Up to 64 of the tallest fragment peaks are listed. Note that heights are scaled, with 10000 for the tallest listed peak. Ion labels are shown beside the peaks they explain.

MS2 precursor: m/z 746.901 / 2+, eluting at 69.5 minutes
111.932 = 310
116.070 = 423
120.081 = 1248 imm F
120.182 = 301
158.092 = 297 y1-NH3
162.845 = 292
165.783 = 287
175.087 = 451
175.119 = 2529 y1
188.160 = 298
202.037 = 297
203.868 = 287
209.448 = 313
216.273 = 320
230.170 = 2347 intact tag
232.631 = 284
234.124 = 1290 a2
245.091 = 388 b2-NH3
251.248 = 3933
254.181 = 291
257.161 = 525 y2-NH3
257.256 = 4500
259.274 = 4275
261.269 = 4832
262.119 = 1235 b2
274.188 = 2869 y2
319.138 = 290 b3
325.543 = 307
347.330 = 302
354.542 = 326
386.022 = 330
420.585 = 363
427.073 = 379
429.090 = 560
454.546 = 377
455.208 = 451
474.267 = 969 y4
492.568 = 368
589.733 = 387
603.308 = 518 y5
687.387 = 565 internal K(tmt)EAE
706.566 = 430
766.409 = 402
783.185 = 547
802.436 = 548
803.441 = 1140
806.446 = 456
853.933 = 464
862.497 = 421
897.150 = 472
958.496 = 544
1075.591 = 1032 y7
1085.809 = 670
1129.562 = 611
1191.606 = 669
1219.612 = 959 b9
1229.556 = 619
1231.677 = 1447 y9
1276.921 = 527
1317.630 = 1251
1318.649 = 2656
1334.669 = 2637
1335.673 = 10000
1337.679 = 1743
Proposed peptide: NFGVDK(tmt)EAEVR
Confidence: 99%
Runners-up: -
PTMs: a TMT 6/10/11-plex tag on K6
Share of listed intensity explained: 26%
Cleavages seen: 7 of 10
From protein: Uncharacterized protein (MGAL_10B004155, A0A8B6H9Y8)
Location: 131-141
Taxon: Mytilus galloprovincialis
Residues whose order the peaks leave open: N1-F2, D5-K6, A8-E9

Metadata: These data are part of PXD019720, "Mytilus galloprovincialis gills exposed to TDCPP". The sample is from Mytilus galloprovincialis. Experimental condition: run type: fraction series; material: gills; mixed conditions: control, solvent control (acetone) and TDCPP 10 µg/L at 7 and 28 days; extract: high pH reversed-phase peptide fraction; fraction: fraction 1. The proteins were cleaved with trypsin. Mass spectrometer used: LTQ Orbitrap Elite.